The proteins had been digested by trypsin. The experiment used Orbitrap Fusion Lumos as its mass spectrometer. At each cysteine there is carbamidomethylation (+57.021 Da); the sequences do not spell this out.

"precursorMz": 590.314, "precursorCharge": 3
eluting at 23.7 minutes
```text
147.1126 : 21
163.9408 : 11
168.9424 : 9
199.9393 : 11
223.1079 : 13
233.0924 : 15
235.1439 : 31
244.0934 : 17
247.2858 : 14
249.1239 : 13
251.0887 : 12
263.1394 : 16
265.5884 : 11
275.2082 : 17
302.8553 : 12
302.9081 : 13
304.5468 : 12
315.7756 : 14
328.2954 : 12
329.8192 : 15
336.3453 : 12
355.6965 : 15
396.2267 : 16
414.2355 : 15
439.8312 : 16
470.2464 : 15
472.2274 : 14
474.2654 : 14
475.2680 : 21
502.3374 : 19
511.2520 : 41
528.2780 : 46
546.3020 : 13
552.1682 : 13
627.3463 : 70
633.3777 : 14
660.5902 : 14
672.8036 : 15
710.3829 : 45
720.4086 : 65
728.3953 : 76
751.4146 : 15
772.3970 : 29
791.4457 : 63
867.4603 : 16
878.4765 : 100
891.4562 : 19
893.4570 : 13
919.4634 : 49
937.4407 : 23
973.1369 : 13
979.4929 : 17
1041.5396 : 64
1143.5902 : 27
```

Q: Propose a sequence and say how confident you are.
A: KGVENVTYSASMNLKK
Reliability: 99%
Lower-ranked matches: n/a

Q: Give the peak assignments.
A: y1 147.1126; int(EN) 244.0934; y2 275.2082; b7-H2O 2+ 355.6965; y7 2+ 396.2267; b4 414.2355; y4 502.3374; b5-NH3 511.2520; b5 528.2780; b6 627.3463; y5 633.3777; b7-H2O 710.3829; y6 720.4086; b7 728.3953; y7 791.4457; y8 878.4765; b8 891.4562; y9 1041.5396